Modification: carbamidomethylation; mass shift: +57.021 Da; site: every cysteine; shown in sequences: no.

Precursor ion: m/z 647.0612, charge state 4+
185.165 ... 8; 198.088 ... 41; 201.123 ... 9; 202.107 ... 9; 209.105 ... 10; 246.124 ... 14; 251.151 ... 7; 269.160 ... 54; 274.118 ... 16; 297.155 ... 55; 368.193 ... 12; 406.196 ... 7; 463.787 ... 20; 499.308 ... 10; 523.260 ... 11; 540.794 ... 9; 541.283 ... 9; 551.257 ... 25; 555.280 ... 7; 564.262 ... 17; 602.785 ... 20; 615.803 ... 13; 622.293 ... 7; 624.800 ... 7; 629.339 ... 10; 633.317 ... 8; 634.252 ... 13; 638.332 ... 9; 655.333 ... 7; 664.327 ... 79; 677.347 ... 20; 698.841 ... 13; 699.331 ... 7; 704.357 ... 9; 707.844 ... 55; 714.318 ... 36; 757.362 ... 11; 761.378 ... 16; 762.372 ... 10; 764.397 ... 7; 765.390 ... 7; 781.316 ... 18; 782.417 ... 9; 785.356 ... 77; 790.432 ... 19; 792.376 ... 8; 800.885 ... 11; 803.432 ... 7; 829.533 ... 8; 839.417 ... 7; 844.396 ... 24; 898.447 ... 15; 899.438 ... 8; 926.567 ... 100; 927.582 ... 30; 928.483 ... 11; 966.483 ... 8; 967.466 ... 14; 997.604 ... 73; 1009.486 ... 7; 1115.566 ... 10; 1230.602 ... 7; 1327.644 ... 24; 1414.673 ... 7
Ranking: {"AHDGGIYAISWSPDSTHLLSASGDK": "high"}
Modifications: none
Molecular formula: C113H169N31O39
Monoisotopic mass: 2584.2194 Da
Matched intensity: 47%
Protein match: WD repeat-containing protein 1 (Wdr1, O88342)
Location: 232-256
Precursor neutral mass: 2584.216 Da
Order not fixed by the main ion series: A1-H2, D3-I6, S15-H17, S20-A21, S22-K25
Peaks accounted for: int IS at 201.123, b2 at 209.105, int HL at 251.151, y6-NH3++ at 274.118, y4 at 406.196, a6 at 523.260, b6 at 551.257, y6 at 564.262, y12++ at 615.803, y13-H2O++ at 655.333, y13++ at 664.327, y7 at 677.347, y14-H2O++ at 698.841, y14-NH3++ at 699.331, y14++ at 707.844, b7 at 714.318, a8 at 757.362, b8 at 785.356, y8 at 790.432, y15-NH3++ at 792.376, y15++ at 800.885, y16++ at 844.396, b9 at 898.447, b10-H2O at 967.466, y19-NH3++ at 1009.486, y11 at 1115.566, y12 at 1230.602, y13 at 1327.644, y14 at 1414.673

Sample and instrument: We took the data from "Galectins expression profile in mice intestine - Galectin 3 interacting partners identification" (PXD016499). The material is from Mus musculus. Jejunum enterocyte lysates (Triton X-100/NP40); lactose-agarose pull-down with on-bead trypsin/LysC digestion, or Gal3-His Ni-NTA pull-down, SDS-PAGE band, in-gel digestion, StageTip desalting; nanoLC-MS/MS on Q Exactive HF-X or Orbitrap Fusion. Cleaved with trypsin. The experiment used HCD for fragmentation.